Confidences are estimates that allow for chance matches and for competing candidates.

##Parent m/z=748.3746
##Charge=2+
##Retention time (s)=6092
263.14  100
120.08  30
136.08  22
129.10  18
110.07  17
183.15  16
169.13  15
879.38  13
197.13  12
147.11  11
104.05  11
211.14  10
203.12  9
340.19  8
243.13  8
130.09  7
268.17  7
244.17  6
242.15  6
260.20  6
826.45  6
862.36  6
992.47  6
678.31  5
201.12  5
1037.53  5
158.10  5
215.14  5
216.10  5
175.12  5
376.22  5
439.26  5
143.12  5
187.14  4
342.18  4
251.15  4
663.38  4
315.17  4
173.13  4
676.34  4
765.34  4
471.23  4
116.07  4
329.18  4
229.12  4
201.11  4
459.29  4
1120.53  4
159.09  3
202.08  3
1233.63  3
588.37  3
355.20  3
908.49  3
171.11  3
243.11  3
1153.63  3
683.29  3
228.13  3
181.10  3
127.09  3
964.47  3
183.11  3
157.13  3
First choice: KADDTFSNIQLPF 99%
Modified residues: none | Monoisotopic mass: 1494.7355 Da | Bond coverage: 7 of 12 | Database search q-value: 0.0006 | Source protein: Orotate phosphoribosyltransferase (pyrE, P65916) | Position in protein: 156-168 | Specificity: one end was not made by the enzyme | Residues whose order the peaks leave open: K1-D3, D4-F6, P12-F13
Peak annotations: {"263.14": "y2+", "120.08": "Imm-F", "879.38": "b8+", "862.36": "b8-NH3+", "992.47": "b9+", "678.31": "b6+", "376.22": "y3+", "315.17": "b3+", "765.34": "b7+", "1120.53": "b10+", "964.47": "a9+", "183.11": "b2-NH3+"}

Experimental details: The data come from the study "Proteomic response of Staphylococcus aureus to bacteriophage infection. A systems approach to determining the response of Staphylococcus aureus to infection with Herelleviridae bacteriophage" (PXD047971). Source species: Staphylococcus aureus. Conditions of this sample: strain: SA191REV (sequence type 239); material: cells; medium: LB. For digestion, trypsin was used. Acquired on Q Exactive HF.